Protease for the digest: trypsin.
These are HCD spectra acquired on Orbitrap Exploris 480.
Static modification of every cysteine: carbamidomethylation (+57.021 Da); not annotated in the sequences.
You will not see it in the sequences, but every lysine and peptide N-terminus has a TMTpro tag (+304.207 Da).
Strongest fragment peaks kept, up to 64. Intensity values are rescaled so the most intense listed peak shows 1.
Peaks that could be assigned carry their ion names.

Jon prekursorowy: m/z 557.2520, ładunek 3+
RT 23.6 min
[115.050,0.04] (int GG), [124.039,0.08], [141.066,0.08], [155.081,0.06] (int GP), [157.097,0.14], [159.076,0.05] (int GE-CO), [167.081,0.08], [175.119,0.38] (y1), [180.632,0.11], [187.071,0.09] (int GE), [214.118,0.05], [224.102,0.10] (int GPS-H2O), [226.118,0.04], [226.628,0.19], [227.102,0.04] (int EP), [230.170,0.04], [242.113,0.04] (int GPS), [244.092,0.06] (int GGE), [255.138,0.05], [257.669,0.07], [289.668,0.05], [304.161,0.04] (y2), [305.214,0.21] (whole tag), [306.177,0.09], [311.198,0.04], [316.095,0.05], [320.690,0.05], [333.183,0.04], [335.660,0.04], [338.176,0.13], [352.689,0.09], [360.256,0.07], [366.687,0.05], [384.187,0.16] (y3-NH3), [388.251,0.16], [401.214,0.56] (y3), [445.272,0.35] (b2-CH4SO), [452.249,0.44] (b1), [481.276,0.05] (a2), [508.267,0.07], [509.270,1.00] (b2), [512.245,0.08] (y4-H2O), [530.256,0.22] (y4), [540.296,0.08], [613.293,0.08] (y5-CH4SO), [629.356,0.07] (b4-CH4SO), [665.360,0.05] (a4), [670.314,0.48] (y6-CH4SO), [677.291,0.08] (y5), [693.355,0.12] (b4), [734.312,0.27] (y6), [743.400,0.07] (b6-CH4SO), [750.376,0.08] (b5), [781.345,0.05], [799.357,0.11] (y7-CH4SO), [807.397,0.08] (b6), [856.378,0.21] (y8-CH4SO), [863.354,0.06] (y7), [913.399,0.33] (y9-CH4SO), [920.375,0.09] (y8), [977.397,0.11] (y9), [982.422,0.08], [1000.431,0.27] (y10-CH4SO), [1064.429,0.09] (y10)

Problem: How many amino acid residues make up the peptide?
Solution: Its length is 13 residues.

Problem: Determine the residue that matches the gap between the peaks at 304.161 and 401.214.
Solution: Observed 97.053, residue mass 97.053, matched to proline (P).

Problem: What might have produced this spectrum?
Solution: M[+15.9949]GPSGGEGM[+15.9949]EPER
How sure: near certain

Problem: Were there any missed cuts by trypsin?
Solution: It has none.